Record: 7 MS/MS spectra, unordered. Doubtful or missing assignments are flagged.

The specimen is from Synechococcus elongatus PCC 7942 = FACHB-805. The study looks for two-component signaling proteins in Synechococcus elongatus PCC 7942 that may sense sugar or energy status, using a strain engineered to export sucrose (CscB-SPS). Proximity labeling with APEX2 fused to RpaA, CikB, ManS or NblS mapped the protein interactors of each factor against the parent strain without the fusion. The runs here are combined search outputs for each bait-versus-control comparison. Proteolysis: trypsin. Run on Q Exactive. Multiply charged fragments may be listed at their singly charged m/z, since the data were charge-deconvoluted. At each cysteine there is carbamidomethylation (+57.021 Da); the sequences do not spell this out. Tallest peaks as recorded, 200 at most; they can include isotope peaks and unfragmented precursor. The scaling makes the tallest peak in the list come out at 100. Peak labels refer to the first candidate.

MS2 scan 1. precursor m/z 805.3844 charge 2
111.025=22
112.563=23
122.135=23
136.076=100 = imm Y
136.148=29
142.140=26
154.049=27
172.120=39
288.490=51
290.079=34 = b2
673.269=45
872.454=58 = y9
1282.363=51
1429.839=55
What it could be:
#1 ECYATIGAVGNAEVR (uncertain, 60%)
#2 another sequence or form (uncertain, 40%)
Neutral mass: 1608.754 Da

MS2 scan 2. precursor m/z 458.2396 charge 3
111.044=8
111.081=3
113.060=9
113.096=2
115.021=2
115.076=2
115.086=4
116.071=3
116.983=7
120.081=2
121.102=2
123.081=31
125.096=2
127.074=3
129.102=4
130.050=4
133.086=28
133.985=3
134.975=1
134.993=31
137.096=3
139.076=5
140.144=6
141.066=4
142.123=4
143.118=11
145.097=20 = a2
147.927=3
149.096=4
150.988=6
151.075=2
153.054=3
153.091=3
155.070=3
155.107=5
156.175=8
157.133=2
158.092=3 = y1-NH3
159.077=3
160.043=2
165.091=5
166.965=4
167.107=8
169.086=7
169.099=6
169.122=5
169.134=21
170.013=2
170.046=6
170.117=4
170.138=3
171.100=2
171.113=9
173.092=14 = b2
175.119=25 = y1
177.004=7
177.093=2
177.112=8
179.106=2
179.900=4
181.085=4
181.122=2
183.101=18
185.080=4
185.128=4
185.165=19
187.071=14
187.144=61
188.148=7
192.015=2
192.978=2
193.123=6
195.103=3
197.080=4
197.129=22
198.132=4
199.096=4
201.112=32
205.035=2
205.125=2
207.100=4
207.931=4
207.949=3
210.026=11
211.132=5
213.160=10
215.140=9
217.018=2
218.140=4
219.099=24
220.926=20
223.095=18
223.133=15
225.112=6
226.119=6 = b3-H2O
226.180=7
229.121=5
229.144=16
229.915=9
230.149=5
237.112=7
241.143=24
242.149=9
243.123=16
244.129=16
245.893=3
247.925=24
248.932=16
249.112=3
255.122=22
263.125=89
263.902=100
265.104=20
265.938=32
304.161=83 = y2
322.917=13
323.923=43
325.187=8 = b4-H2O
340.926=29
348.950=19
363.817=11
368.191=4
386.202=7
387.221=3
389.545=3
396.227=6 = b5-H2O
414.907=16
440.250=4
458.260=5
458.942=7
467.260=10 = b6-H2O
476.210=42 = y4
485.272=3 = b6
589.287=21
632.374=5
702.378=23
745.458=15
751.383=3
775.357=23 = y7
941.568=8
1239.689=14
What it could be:
#1 TAAVAALGELGDER (secure, 99%)
Neutral mass: 1371.697 Da

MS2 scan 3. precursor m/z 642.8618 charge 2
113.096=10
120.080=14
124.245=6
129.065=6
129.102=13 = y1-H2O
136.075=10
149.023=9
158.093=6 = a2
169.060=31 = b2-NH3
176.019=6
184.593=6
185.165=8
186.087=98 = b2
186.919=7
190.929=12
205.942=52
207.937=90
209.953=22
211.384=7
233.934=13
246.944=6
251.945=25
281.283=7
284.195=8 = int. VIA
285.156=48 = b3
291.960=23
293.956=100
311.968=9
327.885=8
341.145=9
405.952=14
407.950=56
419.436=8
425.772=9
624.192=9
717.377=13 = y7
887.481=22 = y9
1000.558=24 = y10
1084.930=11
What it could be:
#1 GQVIAVGSPSELK (probable, 90%)
Neutral mass: 1283.709 Da

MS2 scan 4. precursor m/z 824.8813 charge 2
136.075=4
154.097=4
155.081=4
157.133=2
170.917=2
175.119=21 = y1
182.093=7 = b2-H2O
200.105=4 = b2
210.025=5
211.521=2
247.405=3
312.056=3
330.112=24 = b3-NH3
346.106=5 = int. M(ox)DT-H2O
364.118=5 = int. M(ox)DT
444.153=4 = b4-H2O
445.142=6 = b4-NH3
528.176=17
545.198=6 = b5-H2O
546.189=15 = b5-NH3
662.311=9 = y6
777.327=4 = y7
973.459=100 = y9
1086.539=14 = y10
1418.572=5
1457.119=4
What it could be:
#1 QAM(ox)DTLPVDEATADR (probable, 90%)
Neutral mass: 1647.748 Da

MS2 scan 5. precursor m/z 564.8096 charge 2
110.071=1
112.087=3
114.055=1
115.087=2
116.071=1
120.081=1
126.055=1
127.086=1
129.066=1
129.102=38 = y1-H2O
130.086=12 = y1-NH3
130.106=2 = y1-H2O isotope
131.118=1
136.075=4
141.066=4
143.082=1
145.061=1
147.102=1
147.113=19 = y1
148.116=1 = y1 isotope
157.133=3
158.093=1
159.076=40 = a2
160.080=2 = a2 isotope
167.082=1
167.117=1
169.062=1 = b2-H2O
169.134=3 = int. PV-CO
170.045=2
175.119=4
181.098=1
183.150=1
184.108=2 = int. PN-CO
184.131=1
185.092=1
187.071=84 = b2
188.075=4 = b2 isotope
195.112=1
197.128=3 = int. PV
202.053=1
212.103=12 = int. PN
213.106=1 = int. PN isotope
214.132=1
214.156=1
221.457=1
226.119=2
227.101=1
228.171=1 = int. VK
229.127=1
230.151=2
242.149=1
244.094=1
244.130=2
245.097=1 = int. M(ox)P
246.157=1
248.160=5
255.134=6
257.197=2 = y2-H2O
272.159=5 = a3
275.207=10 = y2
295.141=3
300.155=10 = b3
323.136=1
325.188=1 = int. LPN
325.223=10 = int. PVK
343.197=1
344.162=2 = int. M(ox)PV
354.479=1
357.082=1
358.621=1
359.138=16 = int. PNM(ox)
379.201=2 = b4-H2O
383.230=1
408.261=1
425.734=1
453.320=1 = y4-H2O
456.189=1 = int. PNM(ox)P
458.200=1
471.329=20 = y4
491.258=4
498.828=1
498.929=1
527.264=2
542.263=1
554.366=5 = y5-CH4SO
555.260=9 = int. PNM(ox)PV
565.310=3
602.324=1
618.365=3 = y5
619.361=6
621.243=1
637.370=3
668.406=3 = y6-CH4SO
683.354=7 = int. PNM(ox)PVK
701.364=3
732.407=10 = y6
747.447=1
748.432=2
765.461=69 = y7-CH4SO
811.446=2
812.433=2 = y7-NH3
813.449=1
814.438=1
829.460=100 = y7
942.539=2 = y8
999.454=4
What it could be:
#1 DALPNM(ox)PVKK (secure, 99%)
Neutral mass: 1127.605 Da

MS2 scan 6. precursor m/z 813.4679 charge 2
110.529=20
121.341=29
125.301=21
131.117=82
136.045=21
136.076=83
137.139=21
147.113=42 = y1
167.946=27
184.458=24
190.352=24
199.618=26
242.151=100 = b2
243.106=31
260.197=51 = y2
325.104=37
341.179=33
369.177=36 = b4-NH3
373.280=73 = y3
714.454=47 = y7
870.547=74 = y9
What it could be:
#1 LQSGIEQGVGNAVLIK (probable, 90%)
Neutral mass: 1624.921 Da

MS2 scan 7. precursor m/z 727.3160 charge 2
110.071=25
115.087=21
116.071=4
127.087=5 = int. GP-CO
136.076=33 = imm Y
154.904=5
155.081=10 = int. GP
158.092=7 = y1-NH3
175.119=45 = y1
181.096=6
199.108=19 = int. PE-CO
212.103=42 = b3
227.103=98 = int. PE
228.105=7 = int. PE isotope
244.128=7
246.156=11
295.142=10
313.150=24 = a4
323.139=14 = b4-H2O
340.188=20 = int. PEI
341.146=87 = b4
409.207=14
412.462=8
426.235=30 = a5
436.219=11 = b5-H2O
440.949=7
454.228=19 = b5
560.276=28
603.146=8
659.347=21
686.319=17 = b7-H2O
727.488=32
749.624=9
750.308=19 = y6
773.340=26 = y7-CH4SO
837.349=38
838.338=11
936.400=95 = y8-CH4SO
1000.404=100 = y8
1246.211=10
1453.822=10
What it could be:
#1 GGPEIYSPEM(ox)SDR (secure, 99%)
Neutral mass: 1452.617 Da